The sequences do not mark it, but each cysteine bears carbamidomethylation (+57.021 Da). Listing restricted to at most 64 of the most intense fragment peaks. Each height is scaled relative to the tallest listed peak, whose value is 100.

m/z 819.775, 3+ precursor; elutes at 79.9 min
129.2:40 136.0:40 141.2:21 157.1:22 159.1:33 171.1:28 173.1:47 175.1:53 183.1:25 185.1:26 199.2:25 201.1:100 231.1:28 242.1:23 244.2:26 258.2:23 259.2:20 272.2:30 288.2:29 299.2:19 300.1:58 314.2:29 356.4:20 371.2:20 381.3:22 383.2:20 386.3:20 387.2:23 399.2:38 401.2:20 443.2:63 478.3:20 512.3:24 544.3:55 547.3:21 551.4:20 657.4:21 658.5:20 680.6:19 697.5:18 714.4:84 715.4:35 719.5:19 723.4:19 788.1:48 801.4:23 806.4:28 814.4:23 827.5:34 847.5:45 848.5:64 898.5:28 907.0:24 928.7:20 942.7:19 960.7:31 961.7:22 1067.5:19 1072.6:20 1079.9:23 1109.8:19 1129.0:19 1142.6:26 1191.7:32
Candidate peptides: {"AEVVIEAAGHPAALETAIGLTGPGGR": "99%"}
Monoisotopic mass: 2456.3023 Da
Matched intensity: 42%
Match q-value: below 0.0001
Protein match: Zinc-type alcohol dehydrogenase (E subunit) AdhE (adhE1, I7F4P5)
Protein's organism: Mycolicibacterium smegmatis
Measured neutral mass: 2456.303 Da
Order not fixed by the main ion series: A1-E2, E6-T16, P23-G25
Peak labels:
129.2 40 ?
136.0 40 ?
141.2 21 ?
157.1 22 y1-H2O
159.1 33 ?
171.1 28 ?
173.1 47 a2
175.1 53 y1
183.1 25 b2-H2O
185.1 26 ?
199.2 25 ?
201.1 100 b2
231.1 28 ?
242.1 23 ?
244.2 26 ?
258.2 23 ?
259.2 20 ?
272.2 30 a3
288.2 29 ?
299.2 19 ?
300.1 58 b3
314.2 29 ?
356.4 20 ?
371.2 20 a4
381.3 22 b4-H2O
383.2 20 ?
386.3 20 y4
387.2 23 ?
399.2 38 b4
401.2 20 ?
443.2 63 y5
478.3 20 ?
512.3 24 b5
544.3 55 y6
547.3 21 ?
551.4 20 ?
657.4 21 y7
658.5 20 ?
680.6 19 ?
697.5 18 ?
714.4 84 y8
715.4 35 y8 isotope
719.5 19 ?
723.4 19 ?
788.1 48 ?
801.4 23 ?
806.4 28 ?
814.4 23 ?
827.5 34 y9
847.5 45 ?
848.5 64 ?
898.5 28 y10
907.0 24 ?
928.7 20 ?
942.7 19 ?
960.7 31 ?
961.7 22 ?
1067.5 19 ?
1072.6 20 ?
1079.9 23 y23^2+
1109.8 19 ?
1129.0 19 y24^2+
1142.6 26 ?
1191.7 32 ?

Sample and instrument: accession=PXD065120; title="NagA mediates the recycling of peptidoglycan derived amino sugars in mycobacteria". Organism of origin: Mycolicibacterium smegmatis. The sample: material: whole cells; medium: Middlebrook 7H9; time: mid-exponential phase (OD600 0.8); genotype: wild type. The proteins underwent trypsin digestion. Spectra were acquired on Orbitrap Fusion. The fragment scans are low resolution (about ±0.5 m/z).